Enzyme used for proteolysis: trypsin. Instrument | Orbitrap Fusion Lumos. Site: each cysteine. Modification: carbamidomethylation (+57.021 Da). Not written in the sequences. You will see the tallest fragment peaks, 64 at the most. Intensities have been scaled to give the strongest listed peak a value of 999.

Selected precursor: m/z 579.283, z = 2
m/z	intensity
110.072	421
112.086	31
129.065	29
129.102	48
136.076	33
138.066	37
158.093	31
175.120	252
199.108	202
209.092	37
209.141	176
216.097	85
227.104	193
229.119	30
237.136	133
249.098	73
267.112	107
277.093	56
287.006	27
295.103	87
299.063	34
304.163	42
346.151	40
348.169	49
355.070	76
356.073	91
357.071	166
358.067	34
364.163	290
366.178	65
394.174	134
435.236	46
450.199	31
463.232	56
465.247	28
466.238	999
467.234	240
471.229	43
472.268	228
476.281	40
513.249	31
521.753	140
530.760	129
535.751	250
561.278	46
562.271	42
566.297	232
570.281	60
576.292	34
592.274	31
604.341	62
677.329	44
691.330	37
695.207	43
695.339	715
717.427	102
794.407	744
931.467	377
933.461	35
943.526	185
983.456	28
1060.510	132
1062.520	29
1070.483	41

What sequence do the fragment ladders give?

Precursor m/z 579.283, charge 2+, neutral mass 1156.551 Da.

From the C-terminus, the y series, with water plus one proton (19.018) as its origin:
y1 175.120: +156.102 = R
y2 304.163: +129.043 = E
y4 566.297: +262.134 = a gap that may be V + Y (this step gives no order)
y5 695.339: +129.042 = E
y6 794.407: +99.068 = V
y7 931.467: +137.060 = H
y8 1060.510: +129.043 = E
From the last y ion to the intact peptide (MH+): 97.05 = P

Series: b; read from: N-terminus; start: a proton (1.007):
b2 227.104: +226.097 = a gap that may be E + P (this step gives no order)
b3 364.163: +137.059 = H
b4 463.232: +99.069 = V
b5 592.274: +129.042 = E
b ion 983.456: +391.182 = a stretch of undetermined residues
How far from the last b ion to MH+ minus water? 156.09 = R

Combined: PEHVE(262.134 Da)ER. These steps give only the mass of each gap.

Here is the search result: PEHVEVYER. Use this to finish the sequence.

VY accounts for the 262.134 gap (calc. 262.132).
Calculated mass 1156.551 Da; observed 1156.551 Da.

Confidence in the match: 99%
Peak identities: imm H 110.072, imm R-17 112.086, imm Y 136.076, y1-17 158.093, y1 175.120, a2 199.108, b2-18 209.092, internal-HV-28 209.141, b2 227.104, internal-VE 229.119, internal-HV 237.136, internal-EH-18 249.098, internal-EH 267.112, y2 304.163, b3-18 346.151, y5^2 348.169, b3 364.163, internal-EHV 366.178, a4 435.236, y3-17 450.199, b4 463.232, internal-HVEV 465.247, y7^2 466.238, y8-18^2 521.753, y8^2 530.760, y4 566.297, parent-18^2 570.281, b5 592.274, y5-18 677.329, y5 695.339, y6 794.407, y7 931.467, b8 983.456, y8 1060.510